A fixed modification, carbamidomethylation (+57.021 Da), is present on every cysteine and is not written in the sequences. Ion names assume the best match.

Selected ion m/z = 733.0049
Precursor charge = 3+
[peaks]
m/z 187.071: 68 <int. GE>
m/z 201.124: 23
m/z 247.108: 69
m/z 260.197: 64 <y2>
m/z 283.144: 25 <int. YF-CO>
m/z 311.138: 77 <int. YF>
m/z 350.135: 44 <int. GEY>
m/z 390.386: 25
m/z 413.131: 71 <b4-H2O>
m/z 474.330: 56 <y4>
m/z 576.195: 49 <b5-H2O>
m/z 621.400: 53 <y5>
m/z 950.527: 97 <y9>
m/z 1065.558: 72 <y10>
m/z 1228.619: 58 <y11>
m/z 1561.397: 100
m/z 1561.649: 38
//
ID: EDGEYFVEYDGGNTFTILK
Conf.: very likely, 90%
Calculated mass: 2195.9899 Da
Precursor mass error: +1.4 ppm
Bond coverage: 6 of 18

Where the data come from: Sample species: Rattus norvegicus. The study defines the protein composition of scent marks deposited by female rats and compares it with voided urine and clitoral gland extracts to identify the tissue origin of scent proteins. Samples come from Brown Norway and Wistar Han laboratory females and from wild-caught females, and were analysed by label-free quantitative proteomics. enzyme=trypsin.